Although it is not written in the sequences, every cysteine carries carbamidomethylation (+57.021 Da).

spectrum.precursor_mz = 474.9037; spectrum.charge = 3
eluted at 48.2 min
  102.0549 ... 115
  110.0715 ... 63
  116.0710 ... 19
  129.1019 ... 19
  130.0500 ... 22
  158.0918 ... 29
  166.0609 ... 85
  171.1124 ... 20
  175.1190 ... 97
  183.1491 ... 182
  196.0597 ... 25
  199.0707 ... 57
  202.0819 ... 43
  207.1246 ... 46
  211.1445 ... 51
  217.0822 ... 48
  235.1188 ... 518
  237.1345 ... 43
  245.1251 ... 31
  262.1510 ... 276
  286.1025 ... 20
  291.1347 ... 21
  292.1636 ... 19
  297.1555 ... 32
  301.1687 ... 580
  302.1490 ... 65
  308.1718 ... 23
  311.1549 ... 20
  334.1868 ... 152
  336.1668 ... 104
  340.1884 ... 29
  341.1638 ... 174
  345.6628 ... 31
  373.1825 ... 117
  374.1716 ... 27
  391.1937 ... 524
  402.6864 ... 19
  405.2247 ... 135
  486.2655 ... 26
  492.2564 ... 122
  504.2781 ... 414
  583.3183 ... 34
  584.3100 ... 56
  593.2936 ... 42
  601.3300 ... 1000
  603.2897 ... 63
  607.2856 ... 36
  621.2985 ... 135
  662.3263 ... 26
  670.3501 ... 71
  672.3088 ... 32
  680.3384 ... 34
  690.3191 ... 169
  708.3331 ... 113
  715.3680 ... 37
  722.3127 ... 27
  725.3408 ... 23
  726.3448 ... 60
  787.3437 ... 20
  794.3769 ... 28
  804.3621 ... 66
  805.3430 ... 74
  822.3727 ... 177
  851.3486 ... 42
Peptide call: PHVASESNPIESR (99%)
Chemical formula: C59H95N19O22
Matched intensity: 86%
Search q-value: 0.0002
Organism: Saccharomyces cerevisiae
Measured neutral mass: 1421.689 Da
Residues the ladder does not order: P1-H2
Fragment matches: immonium E = 102.0549, immonium H = 110.0715, y1-NH3 = 158.0918, int. VA = 171.1124, y1 = 175.1190, int. PI-CO = 183.1491, int. SE-H2O = 199.0707, int. SN = 202.0819, a2 = 207.1246, int. PI = 211.1445, int. SE = 217.0822, b2 = 235.1188, int. HV = 237.1345, y2-NH3 = 245.1251, y2 = 262.1510, y5-H2O++ = 292.1636, y5++ = 301.1687, b6-H2O++ = 302.1490, int. HVA = 308.1718, b6++ = 311.1549, b3 = 334.1868, int. PIE = 340.1884, b7-H2O++ = 345.6628, y3-H2O = 373.1825, y3 = 391.1937, b8-H2O++ = 402.6864, b4 = 405.2247, y4-H2O = 486.2655, b5 = 492.2564, y4 = 504.2781, y5-H2O = 583.3183, y5 = 601.3300, b6-H2O = 603.2897, b6 = 621.2985, a7 = 680.3384, b7-H2O = 690.3191, b7 = 708.3331, y6 = 715.3680, a8 = 794.3769, b8-H2O = 804.3621, b8-NH3 = 805.3430, b8 = 822.3727

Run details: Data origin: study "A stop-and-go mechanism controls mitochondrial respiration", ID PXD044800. The origin of the sample is Saccharomyces cerevisiae. Sample details: material: mitochondria. The proteins underwent trypsin digestion. Tandem mass spectra were obtained on Orbitrap Exploris 480.